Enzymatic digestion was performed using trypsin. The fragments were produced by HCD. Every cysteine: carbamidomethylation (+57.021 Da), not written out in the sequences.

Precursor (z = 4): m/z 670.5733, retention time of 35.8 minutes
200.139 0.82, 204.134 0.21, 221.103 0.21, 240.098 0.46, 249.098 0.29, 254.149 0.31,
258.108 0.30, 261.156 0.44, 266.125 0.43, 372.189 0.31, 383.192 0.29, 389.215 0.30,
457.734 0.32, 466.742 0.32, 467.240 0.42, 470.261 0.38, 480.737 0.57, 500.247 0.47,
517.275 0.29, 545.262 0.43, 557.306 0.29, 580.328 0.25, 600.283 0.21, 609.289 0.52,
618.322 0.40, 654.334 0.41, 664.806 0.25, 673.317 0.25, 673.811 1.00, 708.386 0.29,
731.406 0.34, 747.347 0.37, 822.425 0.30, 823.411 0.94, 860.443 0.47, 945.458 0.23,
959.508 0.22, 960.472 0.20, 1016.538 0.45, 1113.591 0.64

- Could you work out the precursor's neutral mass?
  From (m/z − 1.00728) × 4 we get 2678.264 Da.

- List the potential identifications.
  RFYLAGN(+0.98)HEQEFLQYQHQQGGK
Confidence in the match: confident

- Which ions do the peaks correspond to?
  y2 +GK at 204.134, y3 +G at 261.156, y4 +Q at 389.215, y5 +Q at 517.275, y6 +H at 654.334, y8 +YQ at 945.458, b3 +RFY at 467.240, b4 +L at 580.328, b6 +AG at 708.386, b7 +N(+0.98) at 823.411, b8 +H at 960.472, b8(2+) at 480.737, b9(2+) +E at 545.262, b10(2+) +Q at 609.289, b11(2+) +E at 673.811, b12(2+) +F at 747.347, y4-NH3 at 372.189, y5-NH3 at 500.247, y7-NH3(2+) at 383.192, b10-H2O(2+) at 600.283, b11-H2O(2+) at 664.806, int EQ-H2O at 240.098, int EQ at 258.108, int QH at 266.125